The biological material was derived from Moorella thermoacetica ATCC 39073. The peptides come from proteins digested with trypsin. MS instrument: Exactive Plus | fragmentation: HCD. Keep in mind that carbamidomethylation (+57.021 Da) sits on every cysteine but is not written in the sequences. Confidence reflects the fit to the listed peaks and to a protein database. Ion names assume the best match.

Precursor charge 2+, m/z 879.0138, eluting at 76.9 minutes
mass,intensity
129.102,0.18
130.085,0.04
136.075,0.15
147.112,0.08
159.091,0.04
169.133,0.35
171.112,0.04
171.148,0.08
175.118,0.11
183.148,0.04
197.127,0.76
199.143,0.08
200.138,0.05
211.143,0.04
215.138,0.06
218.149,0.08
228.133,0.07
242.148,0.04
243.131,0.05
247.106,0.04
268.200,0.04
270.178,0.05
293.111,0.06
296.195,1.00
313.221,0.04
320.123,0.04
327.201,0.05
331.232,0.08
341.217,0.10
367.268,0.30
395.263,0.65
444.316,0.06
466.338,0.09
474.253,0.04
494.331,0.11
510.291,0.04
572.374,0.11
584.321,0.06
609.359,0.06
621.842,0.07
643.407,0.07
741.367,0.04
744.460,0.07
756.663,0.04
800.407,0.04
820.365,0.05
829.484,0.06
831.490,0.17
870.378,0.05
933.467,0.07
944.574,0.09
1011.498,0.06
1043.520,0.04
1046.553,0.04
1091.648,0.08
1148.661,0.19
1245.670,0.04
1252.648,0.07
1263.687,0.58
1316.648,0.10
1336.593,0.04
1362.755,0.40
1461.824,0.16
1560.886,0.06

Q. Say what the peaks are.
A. y(1) +K (147.112), y(2) +A (218.149), y(3) +L (331.232), y(4) +L (444.316), y(6) +GA (572.374), y(7) +A (643.407), y(8) +T (744.460), y(9) +S (831.490), y(10) +I (944.574), y(11) +F (1091.648), y(12) +G (1148.661), y(13) +D (1263.687), y(14) +V (1362.755), y(15) +V (1461.824), y(16) +V (1560.886), b(2) +VP (197.127), b(3) +V (296.195), b(4) +V (395.263), b(5) +V (494.331), b(6) +D (609.359), y(1)-H2O (129.102), y(1)-NH3 (130.085), y(2)-H2O (200.138), y(3)-H2O (313.221), y(13)-H2O (1245.670), a(2) (169.133), a(3) (268.200), a(4) (367.268), a(5) (466.338), int(VV-CO) (171.148), int(VV) (199.143), int(GAL) (242.148), int(DGF) (320.123), int(PVVVD) (510.291)

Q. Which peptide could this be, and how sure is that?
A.
* VPVVVDGFISTAGALLAK, very strong
Another precursor seems to contribute: LGVAVPWAILM[Oxidation]DPTEK (2+), giving b(2) (171.112), b(3) (270.178), b(4) (341.217), y(4) (474.253), y(11) (1316.648)